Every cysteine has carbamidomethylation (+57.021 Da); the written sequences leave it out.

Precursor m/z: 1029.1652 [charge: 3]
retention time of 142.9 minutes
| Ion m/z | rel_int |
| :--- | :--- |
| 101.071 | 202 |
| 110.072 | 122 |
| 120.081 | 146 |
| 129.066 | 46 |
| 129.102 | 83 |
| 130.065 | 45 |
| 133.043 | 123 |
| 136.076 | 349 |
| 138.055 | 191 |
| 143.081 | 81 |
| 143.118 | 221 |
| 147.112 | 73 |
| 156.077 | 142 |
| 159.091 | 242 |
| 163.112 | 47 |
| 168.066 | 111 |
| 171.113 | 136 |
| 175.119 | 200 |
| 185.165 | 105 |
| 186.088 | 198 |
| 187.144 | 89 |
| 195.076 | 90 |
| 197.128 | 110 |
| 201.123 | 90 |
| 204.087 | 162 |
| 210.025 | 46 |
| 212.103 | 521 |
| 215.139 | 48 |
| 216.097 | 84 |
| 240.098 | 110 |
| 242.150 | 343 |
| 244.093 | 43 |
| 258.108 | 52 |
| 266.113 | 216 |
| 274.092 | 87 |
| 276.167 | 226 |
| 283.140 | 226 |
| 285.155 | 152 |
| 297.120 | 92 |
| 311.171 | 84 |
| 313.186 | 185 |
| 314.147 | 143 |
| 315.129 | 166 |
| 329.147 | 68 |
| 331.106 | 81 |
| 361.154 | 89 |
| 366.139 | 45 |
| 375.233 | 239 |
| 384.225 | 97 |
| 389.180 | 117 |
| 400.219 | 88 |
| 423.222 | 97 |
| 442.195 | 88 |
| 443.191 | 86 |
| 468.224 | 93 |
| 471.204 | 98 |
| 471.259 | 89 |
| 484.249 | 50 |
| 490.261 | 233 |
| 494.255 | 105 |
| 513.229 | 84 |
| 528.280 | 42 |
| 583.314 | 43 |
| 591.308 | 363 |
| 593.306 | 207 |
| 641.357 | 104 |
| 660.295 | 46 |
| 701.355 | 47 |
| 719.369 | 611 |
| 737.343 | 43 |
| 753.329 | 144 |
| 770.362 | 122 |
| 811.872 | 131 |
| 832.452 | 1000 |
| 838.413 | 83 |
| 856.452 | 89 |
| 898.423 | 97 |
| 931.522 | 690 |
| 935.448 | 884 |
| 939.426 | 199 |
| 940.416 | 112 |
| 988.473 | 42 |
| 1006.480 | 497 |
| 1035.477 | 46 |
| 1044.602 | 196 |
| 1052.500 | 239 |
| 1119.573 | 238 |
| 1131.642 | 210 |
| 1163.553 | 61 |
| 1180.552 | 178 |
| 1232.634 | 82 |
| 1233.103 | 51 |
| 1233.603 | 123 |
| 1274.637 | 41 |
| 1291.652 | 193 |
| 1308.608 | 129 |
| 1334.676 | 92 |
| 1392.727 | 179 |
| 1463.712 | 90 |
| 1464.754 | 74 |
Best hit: NPAPGGVCWLQQGQEATCSLVLQTDVTR
Assignment confidence: confident
Modified residues: only the fixed ones | Molecular formula: C130H209N39O44S2 | Mass error: -0.6 ppm | Explained intensity: 55% | Protein: Follistatin-related protein 3 (FSTL3, O95633) | Protein positions: 31-58 | Taxon: Homo sapiens | Stretches of unproven order: N1-P2, P4-V7, G13-A16
Peaks accounted for: y1 (175.119), y2 (276.167), y3 (375.233), y4 (490.261), y5 (591.308), y6 (719.369), y7 (832.452), y8 (931.522), y9 (1044.602), y10 (1131.642), y11 (1291.652), y12 (1392.727), b2 (212.103), b3 (283.140), b7 (593.306), b8 (753.329), b9 (939.426), b10 (1052.500), b11 (1180.552), b12 (1308.608), y6-H2O (701.355), y11-NH3 (1274.637), b2-NH3 (195.076), b3-NH3 (266.113), b10-NH3 (1035.477), QG internal (186.088), SL internal (201.123), QE-H2O internal (240.098), LQ internal (242.150), QE internal (258.108), GQE-H2O internal (297.120), PGGV internal (311.171), QQG internal (314.147), GQE internal (315.129), QEA internal (329.147), CSL internal (361.154), QGQE internal (443.191), PGGVC internal (471.204), immonium Q (101.071), immonium C(cam) (133.043), immonium W (159.091)

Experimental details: Species of origin: Homo sapiens. Frag. method: HCD.